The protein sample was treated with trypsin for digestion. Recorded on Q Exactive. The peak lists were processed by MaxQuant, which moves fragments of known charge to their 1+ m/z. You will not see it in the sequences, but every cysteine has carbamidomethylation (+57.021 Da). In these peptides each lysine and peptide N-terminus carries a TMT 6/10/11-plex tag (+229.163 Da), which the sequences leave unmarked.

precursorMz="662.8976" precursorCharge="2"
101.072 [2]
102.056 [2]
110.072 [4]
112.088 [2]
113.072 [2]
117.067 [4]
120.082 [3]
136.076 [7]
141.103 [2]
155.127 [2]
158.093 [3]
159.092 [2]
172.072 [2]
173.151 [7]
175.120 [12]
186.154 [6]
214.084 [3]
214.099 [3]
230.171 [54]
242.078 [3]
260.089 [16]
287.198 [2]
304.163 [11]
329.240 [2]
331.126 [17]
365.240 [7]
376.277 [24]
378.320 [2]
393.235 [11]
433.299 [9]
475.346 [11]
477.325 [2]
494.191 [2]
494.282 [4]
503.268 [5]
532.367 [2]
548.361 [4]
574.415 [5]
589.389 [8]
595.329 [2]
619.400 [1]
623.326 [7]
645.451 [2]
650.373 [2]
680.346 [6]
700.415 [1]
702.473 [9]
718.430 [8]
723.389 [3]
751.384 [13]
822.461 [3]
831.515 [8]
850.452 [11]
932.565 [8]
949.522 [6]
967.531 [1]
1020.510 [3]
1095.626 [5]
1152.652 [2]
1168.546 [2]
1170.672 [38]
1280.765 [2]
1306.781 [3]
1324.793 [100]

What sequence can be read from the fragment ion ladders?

With a charge of 2+, the precursor at m/z 662.8976 amounts to 1323.781 Da as a neutral molecule.

Beginning at water plus a proton (19.018), read the y ions from the C-terminus:
y1 376.277: +357.259 = K(+229.16)
y2 475.346: +99.069 = V
y3 574.415: +99.069 = V
y4 645.451: +71.036 = A
y5 702.473: +57.022 = G
y6 831.515: +129.042 = E
y7 932.565: +101.050 = T
How far from the last y ion to MH+? 392.22 = Y with the terminal +229.16

b series, N-terminal end first, starting from the mass of a proton (1.007):
b1 393.235: +392.228 = Y with the terminal +229.16
b2 494.282: +101.047 = T
b3 623.326: +129.044 = E
b4 680.346: +57.020 = G
b5 751.384: +71.038 = A
b6 850.452: +99.068 = V
b7 949.522: +99.070 = V
Going from the last b ion to the whole peptide (MH+ minus water): 357.26 = K(+229.16)

We match the spectrum to YTEGAVVK, calculated mass 1323.780 Da.

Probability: 0.99
Marked peaks: 376.277 -> y_1, 475.346 -> y_2, 574.415 -> y_3, 645.451 -> y_4, 702.473 -> y_5, 831.515 -> y_6, 932.565 -> y_7, 393.235 -> b_1, 494.282 -> b_2, 623.326 -> b_3, 680.346 -> b_4, 751.384 -> b_5, 850.452 -> b_6, 949.522 -> b_7, 365.240 -> a_1, 595.329 -> a_3, 723.389 -> a_5, 822.461 -> a_6, 1324.793 -> p, 102.056 -> immonium E, 136.076 -> immonium Y, 230.171 -> intact tag